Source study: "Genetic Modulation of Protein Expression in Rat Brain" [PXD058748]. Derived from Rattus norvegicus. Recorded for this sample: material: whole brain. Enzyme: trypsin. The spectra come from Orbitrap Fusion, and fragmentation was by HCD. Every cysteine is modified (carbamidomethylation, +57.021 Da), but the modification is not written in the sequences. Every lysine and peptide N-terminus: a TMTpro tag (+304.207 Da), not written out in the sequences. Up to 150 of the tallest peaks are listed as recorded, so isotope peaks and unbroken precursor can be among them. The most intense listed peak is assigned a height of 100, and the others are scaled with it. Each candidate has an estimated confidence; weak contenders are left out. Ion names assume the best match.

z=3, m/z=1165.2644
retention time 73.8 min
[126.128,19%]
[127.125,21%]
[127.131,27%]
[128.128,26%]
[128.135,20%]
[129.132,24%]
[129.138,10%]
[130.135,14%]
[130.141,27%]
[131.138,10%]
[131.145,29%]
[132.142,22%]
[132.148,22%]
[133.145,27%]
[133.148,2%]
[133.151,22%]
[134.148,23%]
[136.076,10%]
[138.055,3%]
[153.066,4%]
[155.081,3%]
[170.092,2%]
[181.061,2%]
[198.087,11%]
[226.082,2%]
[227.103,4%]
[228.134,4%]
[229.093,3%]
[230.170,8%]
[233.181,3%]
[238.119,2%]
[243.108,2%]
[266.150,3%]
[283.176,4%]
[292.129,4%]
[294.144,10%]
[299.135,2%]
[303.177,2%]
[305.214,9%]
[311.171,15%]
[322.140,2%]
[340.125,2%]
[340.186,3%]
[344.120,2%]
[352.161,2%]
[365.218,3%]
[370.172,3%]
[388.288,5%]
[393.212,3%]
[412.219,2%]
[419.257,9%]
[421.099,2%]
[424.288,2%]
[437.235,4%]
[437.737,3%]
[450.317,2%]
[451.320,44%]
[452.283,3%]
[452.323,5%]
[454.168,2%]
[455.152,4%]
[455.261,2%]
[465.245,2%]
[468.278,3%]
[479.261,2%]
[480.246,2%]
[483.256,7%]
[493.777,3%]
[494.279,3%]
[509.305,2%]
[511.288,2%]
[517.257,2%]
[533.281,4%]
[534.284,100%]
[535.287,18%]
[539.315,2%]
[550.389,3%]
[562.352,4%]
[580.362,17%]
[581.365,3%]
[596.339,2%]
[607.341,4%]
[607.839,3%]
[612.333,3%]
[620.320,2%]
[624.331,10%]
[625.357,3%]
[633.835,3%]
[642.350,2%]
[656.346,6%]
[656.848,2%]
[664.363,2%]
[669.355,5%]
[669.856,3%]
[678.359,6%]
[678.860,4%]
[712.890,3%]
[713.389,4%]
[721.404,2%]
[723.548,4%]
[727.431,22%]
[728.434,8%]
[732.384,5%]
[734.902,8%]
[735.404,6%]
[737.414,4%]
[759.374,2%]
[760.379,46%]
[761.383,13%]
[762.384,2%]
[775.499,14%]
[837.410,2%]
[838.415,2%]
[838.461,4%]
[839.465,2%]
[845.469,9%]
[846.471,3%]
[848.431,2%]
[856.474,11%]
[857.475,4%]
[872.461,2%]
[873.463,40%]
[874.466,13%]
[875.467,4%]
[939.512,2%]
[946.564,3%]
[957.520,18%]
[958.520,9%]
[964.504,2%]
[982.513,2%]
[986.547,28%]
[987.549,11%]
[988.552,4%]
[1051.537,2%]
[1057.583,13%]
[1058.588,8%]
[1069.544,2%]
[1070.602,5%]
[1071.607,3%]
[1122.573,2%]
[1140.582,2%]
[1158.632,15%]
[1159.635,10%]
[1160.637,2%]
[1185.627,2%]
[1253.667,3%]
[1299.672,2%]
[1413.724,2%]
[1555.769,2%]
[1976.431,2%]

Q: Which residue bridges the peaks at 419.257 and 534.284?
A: The gap amounts to 115.027; the matching residue is aspartate (D) at residue mass 115.027.

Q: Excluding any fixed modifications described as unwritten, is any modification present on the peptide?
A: Yes. On the peptide: oxidation on M8.

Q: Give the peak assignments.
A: 451.320 (y(1)), 580.362 (y(2)), 727.431 (y(3)), 856.474 (y(4)), 957.520 (y(5)), 479.261 (y(5)^2), 1070.602 (y(6)), 1185.627 (y(7)), 1299.672 (y(8)), 1413.724 (y(9)), 419.257 (b(1)), 534.284 (b(2)), 760.379 (b(4)), 873.463 (b(5)), 986.547 (b(6)), 1057.583 (b(7)), 562.352 (y(2)-18), 838.461 (y(4)-18), 939.512 (y(5)-18), 517.257 (b(2)-17), 732.384 (a(4)), 845.469 (a(5)), 227.103 (internal PE), 228.134 (internal NL), 229.093 (internal NN), 243.108 (internal QN), 292.129 (internal YQ), 322.140 (internal SAY), 340.186 (internal PEI), 344.120 (internal NND), 136.076 (imm. Y), 305.214 (cleaved tag), 126.128 (reporter ion), 127.125 (reporter ion), 127.131 (reporter ion), 128.128 (reporter ion), 128.135 (reporter ion), 129.132 (reporter ion), 129.138 (reporter ion), 130.135 (reporter ion), 130.141 (reporter ion), 131.138 (reporter ion), 131.145 (reporter ion), 132.142 (reporter ion), 132.148 (reporter ion), 133.145 (reporter ion), 133.148 (reporter ion), 133.151 (reporter ion), 134.148 (reporter ion), 452.323 (y(1) 13C), 535.287 (b(2) 13C), 581.365 (y(2) 13C), 728.434 (y(3) 13C), 761.383 (b(4) 13C), 762.384 (b(4) 13C2), 839.465 (y(4)-18 13C), 846.471 (a(5) 13C), 857.475 (y(4) 13C), 874.466 (b(5) 13C), 875.467 (b(5) 13C2), 958.520 (y(5) 13C), 987.549 (b(6) 13C), 988.552 (b(6) 13C2), 1058.588 (b(7) 13C), 1071.607 (y(6) 13C)

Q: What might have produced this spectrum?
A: NDPEILAM[+15.9949]TNLVSAYQNNDITEFEK
Estimated probability: 0.98

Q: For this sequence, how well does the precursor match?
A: Using the theoretical m/z of 1165.2599, one obtains an error of +3.8 ppm.

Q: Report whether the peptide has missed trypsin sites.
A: Count: 0.